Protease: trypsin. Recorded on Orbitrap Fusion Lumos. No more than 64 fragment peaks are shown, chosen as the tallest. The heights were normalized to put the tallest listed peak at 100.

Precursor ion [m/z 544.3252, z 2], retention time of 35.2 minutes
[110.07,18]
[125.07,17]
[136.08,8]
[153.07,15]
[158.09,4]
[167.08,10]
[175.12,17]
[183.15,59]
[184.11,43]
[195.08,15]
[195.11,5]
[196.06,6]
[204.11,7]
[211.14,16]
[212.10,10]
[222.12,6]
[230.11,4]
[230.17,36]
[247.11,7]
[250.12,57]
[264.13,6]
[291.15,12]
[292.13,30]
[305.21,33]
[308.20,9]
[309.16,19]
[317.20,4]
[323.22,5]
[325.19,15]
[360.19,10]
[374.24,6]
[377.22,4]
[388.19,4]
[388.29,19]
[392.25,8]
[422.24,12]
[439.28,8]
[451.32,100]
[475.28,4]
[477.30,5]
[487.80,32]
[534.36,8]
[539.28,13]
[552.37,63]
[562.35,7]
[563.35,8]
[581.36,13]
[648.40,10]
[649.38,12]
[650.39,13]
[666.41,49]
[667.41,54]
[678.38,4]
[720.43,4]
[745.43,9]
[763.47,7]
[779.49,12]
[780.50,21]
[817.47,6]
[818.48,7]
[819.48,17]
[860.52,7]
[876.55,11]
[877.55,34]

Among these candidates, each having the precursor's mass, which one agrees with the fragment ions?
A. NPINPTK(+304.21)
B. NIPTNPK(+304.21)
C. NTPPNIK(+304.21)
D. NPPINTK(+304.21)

Choose D, NPPINTK(+304.21). The b and y ion matches total 6 for A, 4 for B, 1 for C and 8 for D.

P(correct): 0.98
Assignments: 451.32: y1 +K(+304.21), 552.37: y2 +T, 666.41: y3 +N, 779.49: y4 +I, 876.55: y5 +P, 212.10: b2 +NP, 309.16: b3 +P, 422.24: b4 +I, 534.36: y2-18, 648.40: y3-18, 649.38: y3-17, 195.08: b2-17, 291.15: b3-18, 292.13: b3-17, 184.11: a2, 308.20: int(PPI), 325.19: int(PIN), 305.21: intact tag